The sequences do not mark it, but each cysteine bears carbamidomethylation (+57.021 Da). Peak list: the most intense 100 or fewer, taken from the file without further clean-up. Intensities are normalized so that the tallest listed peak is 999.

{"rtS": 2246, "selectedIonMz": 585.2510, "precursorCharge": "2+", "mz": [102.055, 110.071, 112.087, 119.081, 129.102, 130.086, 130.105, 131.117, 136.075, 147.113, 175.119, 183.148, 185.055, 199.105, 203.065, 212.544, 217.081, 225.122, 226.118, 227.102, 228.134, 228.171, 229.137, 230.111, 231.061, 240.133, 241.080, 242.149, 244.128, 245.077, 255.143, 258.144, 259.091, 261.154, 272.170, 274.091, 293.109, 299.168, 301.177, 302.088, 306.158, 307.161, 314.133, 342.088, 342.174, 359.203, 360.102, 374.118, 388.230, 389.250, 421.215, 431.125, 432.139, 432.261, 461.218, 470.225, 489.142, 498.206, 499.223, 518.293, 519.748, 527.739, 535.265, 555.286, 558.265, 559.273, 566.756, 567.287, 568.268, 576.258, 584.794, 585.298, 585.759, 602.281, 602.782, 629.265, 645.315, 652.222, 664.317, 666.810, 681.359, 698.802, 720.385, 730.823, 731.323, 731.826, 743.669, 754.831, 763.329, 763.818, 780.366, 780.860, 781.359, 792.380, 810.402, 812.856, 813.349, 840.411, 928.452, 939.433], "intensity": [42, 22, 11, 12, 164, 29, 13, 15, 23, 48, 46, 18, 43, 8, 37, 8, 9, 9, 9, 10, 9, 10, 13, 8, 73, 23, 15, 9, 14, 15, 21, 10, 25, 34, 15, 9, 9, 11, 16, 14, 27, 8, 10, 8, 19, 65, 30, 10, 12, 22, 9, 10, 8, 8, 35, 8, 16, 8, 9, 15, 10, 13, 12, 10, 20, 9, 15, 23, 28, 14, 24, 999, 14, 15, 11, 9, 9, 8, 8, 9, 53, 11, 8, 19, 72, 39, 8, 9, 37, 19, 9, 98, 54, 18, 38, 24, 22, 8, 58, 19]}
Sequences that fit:
1. DDEEYEKNK, 0.99
Modified residues: none; Formula: C48H72N12O22; Mass error: -0.8 ppm; Explained intensity: 25%; Cleavages seen: 8 of 8; Precursor neutral mass: 1168.487 Da
Identified fragments:
imm. E	102.06
y1-H2O	129.10
y1-NH3	130.09
y1-H2O 13C	130.11
imm. Y	136.08
y1	147.11
a2	203.07
b2	231.06
y2-NH3	244.13
y2	261.15
b3-H2O	342.09
b3	360.10
internal DEE	374.12
y3	389.25
y7-H2O²⁺	461.22
y7²⁺	470.23
b4	489.14
y4	518.29
y8²⁺	527.74
prec-H2O²⁺	576.26
b5	652.22
y5-NH3	664.32
y5	681.36
y6-H2O	792.38
y6	810.40
y7	939.43

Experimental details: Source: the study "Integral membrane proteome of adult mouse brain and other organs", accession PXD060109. The biological source of the sample is Mus musculus. The sample: genotype: wild type; material: forebrain; extract: integral membrane fraction (carbonate-extracted); time: adult. The digest was prepared with trypsin.